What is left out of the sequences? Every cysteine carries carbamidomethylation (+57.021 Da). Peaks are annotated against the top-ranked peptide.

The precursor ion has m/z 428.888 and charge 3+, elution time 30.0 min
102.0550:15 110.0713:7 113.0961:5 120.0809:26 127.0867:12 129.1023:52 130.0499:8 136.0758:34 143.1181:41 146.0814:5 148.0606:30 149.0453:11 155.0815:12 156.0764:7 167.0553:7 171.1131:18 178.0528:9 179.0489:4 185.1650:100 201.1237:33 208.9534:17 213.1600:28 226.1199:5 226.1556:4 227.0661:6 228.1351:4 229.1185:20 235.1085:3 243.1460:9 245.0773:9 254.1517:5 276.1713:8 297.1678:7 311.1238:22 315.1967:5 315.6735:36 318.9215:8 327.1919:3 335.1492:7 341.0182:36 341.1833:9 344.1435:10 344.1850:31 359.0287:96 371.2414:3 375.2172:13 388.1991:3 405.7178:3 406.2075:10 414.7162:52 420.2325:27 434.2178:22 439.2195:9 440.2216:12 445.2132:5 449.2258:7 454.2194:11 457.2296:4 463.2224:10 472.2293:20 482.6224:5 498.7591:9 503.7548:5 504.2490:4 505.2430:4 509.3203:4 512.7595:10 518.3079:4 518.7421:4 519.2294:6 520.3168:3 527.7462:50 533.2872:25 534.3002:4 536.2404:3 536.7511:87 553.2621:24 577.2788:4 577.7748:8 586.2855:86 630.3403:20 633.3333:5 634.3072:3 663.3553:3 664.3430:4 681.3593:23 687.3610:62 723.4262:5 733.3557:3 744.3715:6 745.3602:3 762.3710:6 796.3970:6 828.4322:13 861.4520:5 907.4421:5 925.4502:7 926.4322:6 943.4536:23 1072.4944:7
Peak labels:
| m/z | ion |
|---|---|
| 102.06 | immonium E |
| 120.08 | immonium F |
| 130.05 | y1-H2O |
| 136.08 | immonium Y |
| 148.06 | y1 |
| 185.17 | a2 |
| 201.12 | int. VE-CO |
| 213.16 | b2 |
| 227.07 | int. ED-H2O |
| 229.12 | int. VE |
| 243.15 | int. KN |
| 245.08 | int. ED |
| 276.17 | int. FK |
| 311.12 | y2 |
| 341.18 | y5(2+) |
| 344.14 | int. VED |
| 371.24 | int. KNK |
| 406.21 | y6-NH3(2+) |
| 414.72 | y6(2+) |
| 439.22 | y3 |
| 457.23 | b4 |
| 463.22 | y7-H2O(2+) |
| 472.23 | y7(2+) |
| 505.24 | int. DFKN |
| 518.31 | int. FKNK |
| 527.75 | y8-H2O(2+) |
| 534.30 | int. KNKY |
| 536.24 | y4-NH3 |
| 536.75 | y8(2+) |
| 553.26 | y4 |
| 577.28 | y9-H2O(2+) |
| 577.77 | y9-NH3(2+) |
| 586.29 | y9(2+) |
| 681.36 | y5 |
| 828.43 | y6 |
| 925.45 | y7-H2O |
| 926.43 | y7-NH3 |
| 943.45 | y7 |
| 1072.49 | y8 |
Top candidate: LVEDFKNKYE
Estimated confidence: near certain, 99%
Modified residues: none
Bonds covered: 9 of 9
Order taken from the database: none

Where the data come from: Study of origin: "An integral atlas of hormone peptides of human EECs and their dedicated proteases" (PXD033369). Origin (species): Homo sapiens. Sample conditions: genotype: wild type. There was no protease digestion in this experiment. Mass spectrometer: Orbitrap Exploris 480.